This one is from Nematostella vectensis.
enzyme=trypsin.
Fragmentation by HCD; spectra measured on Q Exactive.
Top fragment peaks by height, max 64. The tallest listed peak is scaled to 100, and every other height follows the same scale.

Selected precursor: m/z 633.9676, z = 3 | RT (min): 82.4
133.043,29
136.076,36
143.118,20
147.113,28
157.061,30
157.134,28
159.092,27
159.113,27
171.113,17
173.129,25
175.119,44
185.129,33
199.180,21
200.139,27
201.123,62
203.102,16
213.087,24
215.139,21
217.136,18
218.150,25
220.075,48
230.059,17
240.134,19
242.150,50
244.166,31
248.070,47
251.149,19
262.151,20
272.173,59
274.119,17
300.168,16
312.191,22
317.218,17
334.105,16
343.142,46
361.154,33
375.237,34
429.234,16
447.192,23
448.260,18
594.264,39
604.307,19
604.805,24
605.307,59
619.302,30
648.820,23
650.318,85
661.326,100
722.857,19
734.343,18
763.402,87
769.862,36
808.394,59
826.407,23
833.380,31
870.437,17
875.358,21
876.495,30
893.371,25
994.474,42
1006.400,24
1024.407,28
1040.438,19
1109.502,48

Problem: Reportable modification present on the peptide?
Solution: None.

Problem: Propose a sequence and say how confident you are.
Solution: VEHNNPDSMLLSDMVAK (confidence 0.99)

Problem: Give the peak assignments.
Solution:
147.113  y1
218.150  y2
317.218  y3
159.113  y3^2+
448.260  y4
650.318  y6
763.402  y7
876.495  y8
594.264  b5
893.371  b8
447.192  b8^2+
1024.407  b9
200.139  y2-H2O
875.358  b8-H2O
1006.400  b9-H2O
201.123  a2
334.105  int. DSM
429.234  int. LLSD
Likely also present: C[Carbamidomethyl]SLATEKDWFGNDISR [z=3] - y1 175.119, b2 248.070, y2 262.151, b3 361.154, y3 375.237, y5 604.307, y6 661.326, y7 808.394, y8 994.474, y9 1109.502